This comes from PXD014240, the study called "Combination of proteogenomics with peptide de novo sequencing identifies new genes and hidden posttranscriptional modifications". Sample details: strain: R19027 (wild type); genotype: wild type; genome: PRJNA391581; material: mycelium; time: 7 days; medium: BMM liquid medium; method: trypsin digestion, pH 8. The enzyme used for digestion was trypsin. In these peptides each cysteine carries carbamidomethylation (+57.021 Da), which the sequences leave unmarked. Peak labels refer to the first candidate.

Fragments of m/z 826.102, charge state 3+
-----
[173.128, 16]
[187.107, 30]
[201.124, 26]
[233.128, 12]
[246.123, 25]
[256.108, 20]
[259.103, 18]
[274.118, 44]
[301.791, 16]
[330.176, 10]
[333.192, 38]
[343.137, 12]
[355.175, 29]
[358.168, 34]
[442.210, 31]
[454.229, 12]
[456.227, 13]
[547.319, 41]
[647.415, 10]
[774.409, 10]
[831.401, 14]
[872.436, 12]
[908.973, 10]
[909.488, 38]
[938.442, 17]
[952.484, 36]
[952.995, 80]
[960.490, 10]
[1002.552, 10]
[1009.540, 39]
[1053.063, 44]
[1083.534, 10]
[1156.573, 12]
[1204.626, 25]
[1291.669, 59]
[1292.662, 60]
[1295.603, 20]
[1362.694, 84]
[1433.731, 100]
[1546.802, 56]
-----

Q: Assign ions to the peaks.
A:
| m/z | ion |
|---|---|
| 333.192 | y2 |
| 547.319 | y4 |
| 1002.552 | y8 |
| 1204.626 | y10 |
| 1291.669 | y11 |
| 1362.694 | y12 |
| 1433.731 | y13 |
| 1546.802 | y14 |
| 908.973 | y17++ |
| 952.484 | y18++ |
| 187.107 | b2 |
| 831.401 | b8 |
| 355.175 | b3-H2O |
| 442.210 | b4-H2O |
| 1156.573 | b22-H2O++ |
| 173.128 | SL-CO internal |
| 201.124 | SL internal |
| 246.123 | SW-CO internal |
| 256.108 | SW-H2O internal |
| 259.103 | SGN internal |
| 274.118 | SW internal |
| 358.168 | SGNV internal |
| 1292.662 | y11 M+1 |

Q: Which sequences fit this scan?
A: VSWSLSGNVLAASSDNNKVTLWK
Confidence: high

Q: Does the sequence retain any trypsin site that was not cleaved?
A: 1 found, after K18.

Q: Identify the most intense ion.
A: m/z 1433.731 is identified as y13, representing the last 13 residues (AASSDNNKVTLWK), charge 1+.

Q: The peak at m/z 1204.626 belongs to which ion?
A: The ion observed at m/z 1204.626 is y10. It represents the last 10 residues (SDNNKVTLWK), charge 1+.